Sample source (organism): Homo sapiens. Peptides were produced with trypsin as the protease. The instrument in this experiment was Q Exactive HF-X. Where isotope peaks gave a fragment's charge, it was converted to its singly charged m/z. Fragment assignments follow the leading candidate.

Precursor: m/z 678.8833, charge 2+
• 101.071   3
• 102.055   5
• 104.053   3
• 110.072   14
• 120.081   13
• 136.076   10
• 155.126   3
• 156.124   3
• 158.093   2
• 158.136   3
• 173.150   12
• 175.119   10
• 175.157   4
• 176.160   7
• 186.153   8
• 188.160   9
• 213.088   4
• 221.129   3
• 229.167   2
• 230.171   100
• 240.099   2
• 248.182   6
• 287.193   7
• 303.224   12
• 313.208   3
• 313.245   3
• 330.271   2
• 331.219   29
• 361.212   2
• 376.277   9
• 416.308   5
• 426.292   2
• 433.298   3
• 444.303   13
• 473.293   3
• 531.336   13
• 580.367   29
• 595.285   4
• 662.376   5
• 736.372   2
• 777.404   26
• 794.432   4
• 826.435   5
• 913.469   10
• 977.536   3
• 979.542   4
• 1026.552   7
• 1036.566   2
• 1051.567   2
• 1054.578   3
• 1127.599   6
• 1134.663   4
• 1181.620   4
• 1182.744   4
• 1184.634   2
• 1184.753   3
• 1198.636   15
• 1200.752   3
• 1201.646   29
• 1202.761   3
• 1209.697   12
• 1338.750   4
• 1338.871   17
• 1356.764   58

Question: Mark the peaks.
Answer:
m/z 580.367: y_3 +K[TMT6plex]GF
m/z 826.435: y_5 +MD
m/z 913.469: y_6 +S
m/z 1026.552: y_7 +L
m/z 331.219: b_1 +[TMT6plex]-T
m/z 444.303: b_2 +L
m/z 531.336: b_3 +S
m/z 662.376: b_4 +M
m/z 777.404: b_5 +D
m/z 1134.663: b_6 +K[TMT6plex]
m/z 426.292: b_2-H2O
m/z 303.224: a_1
m/z 416.308: a_2
m/z 1356.764: p
m/z 104.053: immonium M
m/z 120.081: immonium F
m/z 230.171: cleaved tag

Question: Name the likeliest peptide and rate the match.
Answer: [TMT6plex]-TLSMDK[TMT6plex]GF
Confidence in the match: 98%

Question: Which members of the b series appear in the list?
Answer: b1, b2, b3, b4, b5 and b6.

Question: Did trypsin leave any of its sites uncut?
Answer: Total missed: 1 (after K6).